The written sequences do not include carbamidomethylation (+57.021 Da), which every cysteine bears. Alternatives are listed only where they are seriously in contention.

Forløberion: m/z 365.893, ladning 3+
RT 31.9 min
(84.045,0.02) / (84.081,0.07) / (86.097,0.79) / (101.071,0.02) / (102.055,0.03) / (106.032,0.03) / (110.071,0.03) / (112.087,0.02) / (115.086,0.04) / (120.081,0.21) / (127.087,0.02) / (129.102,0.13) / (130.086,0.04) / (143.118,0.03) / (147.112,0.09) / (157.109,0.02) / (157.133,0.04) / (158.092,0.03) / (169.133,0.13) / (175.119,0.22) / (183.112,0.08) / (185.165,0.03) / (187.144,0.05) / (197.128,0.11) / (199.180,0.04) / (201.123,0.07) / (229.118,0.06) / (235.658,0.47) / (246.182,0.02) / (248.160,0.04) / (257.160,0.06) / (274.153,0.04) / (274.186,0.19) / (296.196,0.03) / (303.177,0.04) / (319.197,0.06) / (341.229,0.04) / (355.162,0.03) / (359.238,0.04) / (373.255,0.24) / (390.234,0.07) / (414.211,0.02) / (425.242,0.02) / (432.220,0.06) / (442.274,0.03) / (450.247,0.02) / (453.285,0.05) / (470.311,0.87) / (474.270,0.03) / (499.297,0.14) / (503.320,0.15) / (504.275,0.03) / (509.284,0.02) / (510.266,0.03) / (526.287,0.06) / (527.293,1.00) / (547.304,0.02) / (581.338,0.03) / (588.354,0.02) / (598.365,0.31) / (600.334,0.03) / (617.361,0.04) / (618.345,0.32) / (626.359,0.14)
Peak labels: 175.119 -> y1; 274.186 -> y2; 373.255 -> y3; 470.311 -> y4; 235.658 -> y4++; 341.229 -> b3; 527.293 -> b5; 626.359 -> b6; 157.109 -> y1-H2O; 158.092 -> y1-NH3; 257.160 -> y2-NH3; 453.285 -> y4-NH3; 127.087 -> b2-NH3++; 509.284 -> b5-H2O; 510.266 -> b5-NH3; 499.297 -> a5; 598.365 -> a6; 169.133 -> internal-VP-CO; 197.128 -> internal-VP; 296.196 -> internal-VPV; 84.045 -> imm. E-H2O; 86.097 -> imm. L/I; 102.055 -> imm. E; 112.087 -> imm. R-NH3
Match: RLAEGVPVVR
Match confidence: 0.99
Monoisotopic mass: 1094.6560 Da; Matched intensity: 68%; Protein: Pyrroline-5-carboxylate reductase (proC, A0A9R0U5X6); Taxon: Amycolatopsis mediterranei; Neutral mass: 1094.657 Da; Stretches of unproven order: R1-A3, E4-G5

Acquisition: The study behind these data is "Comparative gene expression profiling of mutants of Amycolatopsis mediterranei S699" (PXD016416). Sample species: Amycolatopsis mediterranei S699. The sample: material: cells. The digesting enzyme was trypsin. What were the spectra measured on? Q Exactive.